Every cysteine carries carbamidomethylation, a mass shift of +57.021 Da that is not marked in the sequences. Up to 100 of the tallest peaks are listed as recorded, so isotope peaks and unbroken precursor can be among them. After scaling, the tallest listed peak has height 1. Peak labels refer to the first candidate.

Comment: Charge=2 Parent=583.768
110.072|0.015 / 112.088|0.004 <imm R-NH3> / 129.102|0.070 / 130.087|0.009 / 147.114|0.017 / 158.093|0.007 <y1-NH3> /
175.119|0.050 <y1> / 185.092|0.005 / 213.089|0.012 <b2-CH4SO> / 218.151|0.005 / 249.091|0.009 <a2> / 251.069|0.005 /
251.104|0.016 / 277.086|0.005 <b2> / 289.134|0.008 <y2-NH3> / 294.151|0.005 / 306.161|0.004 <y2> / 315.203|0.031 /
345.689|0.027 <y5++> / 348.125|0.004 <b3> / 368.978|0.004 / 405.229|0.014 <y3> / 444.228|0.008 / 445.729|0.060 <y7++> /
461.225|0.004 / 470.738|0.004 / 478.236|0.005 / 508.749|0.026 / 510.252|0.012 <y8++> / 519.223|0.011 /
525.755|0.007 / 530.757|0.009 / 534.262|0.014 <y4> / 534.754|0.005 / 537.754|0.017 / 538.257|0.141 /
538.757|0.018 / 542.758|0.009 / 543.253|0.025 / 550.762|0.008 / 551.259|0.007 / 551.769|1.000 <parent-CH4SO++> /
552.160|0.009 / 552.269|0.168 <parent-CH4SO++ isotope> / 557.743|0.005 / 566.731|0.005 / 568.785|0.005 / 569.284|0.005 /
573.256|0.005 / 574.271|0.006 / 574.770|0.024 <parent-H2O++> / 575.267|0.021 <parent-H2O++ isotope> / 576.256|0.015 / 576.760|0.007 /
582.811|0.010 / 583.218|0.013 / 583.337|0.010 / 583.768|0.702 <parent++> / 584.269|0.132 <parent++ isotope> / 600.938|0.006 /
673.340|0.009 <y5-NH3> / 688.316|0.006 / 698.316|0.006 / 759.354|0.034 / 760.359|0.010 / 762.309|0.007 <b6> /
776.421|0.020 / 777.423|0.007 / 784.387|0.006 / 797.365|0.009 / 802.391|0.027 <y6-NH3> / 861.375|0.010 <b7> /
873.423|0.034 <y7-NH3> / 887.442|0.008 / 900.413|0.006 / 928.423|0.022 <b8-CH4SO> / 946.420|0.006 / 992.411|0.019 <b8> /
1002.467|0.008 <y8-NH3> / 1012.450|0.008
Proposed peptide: M(ox)EAEREVMR
Conf.: 99%
PTMs: oxidation on M1; Elemental formula: C45H79N15O17S2; Matched intensity: 77%; Bonds covered: 8 of 8; Protein's organism: Mus musculus; Observed mass: 1165.521 Da; Order taken from the database: none

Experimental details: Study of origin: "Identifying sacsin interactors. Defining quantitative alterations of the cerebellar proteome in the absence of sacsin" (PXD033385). The study covers Homo sapiens and Mus musculus. Conditions of this sample: strain: C57BL/6; material: cerebellum; genotype: wild type; extract: whole tissue lysate (8 M urea); method: Orbitrap Exploris 480. Digested with trypsin. The spectra were recorded with HCD fragmentation.